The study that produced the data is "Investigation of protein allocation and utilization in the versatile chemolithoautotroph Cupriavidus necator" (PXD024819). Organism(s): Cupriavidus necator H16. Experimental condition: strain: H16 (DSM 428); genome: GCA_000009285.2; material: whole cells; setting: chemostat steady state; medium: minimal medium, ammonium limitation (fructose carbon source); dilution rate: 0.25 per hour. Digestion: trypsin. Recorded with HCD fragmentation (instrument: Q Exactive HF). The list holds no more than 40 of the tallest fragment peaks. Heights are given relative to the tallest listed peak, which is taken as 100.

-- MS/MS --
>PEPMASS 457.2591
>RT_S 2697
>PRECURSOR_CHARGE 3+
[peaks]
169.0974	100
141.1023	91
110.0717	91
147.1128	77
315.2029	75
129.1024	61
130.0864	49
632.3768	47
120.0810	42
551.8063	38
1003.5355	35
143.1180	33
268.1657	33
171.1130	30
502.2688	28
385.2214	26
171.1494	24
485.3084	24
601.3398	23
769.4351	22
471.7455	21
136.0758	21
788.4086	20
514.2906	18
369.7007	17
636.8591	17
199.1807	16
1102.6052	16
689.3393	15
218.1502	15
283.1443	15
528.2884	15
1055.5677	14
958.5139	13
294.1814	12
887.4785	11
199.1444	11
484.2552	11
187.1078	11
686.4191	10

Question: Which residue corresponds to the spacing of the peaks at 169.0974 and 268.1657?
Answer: For a gap of 99.0683, the match is valine (V), with residue mass 99.0684.

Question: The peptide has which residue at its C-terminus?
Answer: Lysine, i.e. K.

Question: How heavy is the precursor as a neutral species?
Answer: Take the m/z, subtract 1.00728, multiply what remains by 3, and you get 1368.755 Da.

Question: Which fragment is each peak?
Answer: imm H (110.0717); imm F (120.0810); y1-H2O (129.1024); y1-NH3 (130.0864); a2 (141.1023); AV-CO internal (143.1180); y1 (147.1128); b2 (169.0974); AV internal (171.1130); VV-CO internal (171.1494); VS internal (187.1078); VV internal (199.1444); y2 (218.1502); b3 (268.1657); y3 (315.2029); b7^2+ (369.7007); y7^2+ (385.2214); b9^2+ (471.7455); y5 (485.3084); y9^2+ (502.2688); b10^2+ (528.2884); y10^2+ (551.8063); b6 (601.3398); y6 (632.3768); y12^2+ (636.8591); y7 (769.4351); y9 (1003.5355); b10 (1055.5677); y10 (1102.6052)

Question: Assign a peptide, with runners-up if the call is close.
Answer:
  PAVVSFHFGLPAK (secure, 99%)

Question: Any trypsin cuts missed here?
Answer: Zero.